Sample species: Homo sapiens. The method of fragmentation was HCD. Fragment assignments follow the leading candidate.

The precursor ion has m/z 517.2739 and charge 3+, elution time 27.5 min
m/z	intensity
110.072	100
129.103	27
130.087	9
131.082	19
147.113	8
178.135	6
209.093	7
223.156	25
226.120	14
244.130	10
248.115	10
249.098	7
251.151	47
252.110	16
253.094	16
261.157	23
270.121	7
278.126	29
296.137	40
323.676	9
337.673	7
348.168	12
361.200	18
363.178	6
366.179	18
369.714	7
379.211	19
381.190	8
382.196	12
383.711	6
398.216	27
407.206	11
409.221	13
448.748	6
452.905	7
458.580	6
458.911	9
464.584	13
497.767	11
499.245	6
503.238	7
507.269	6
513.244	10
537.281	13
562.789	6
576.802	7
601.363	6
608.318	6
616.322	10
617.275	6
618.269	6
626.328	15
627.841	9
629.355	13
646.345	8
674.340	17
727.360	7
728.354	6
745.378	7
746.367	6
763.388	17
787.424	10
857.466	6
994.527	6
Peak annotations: 147.113 [y1]; 261.157 [y2]; 131.082 [y2++]; 398.216 [y3]; 513.244 [y4]; 626.328 [y5]; 763.388 [y6]; 382.196 [y6++]; 507.269 [y8++]; 627.841 [y10++]; 464.584 [y11+++]; 296.137 [b3]; 409.221 [b4]; 537.281 [b5]; 674.340 [b6]; 337.673 [b6++]; 787.424 [b7]; 576.802 [b10++]; 129.103 [y1-H2O]; 130.087 [y1-NH3]; 244.130 [y2-NH3]; 381.190 [y3-NH3]; 608.318 [y5-H2O]; 745.378 [y6-H2O]; 746.367 [y6-NH3]; 562.789 [y9-NH3++]; 278.126 [b3-H2O]; 646.345 [a6]; 223.156 [HL-CO internal]; 251.151 [HL internal]; 252.110 [HN internal]; 253.094 [DH internal]; 366.179 [HLD internal]; 379.211 [HLQ internal]; 503.238 [HLDH internal]; 110.072 [immonium H]
Match: SAHLQHLHLDHNK
Reliability: confident
PTMs: none; Chemical formula: C67H104N24O19; Theoretical neutral mass: 1548.7910 Da; Precursor error: +5.7 ppm; Explained intensity: 73%; Bond coverage: 11 of 12; Measured neutral mass: 1548.800 Da; Residues the ladder does not order: S1-A2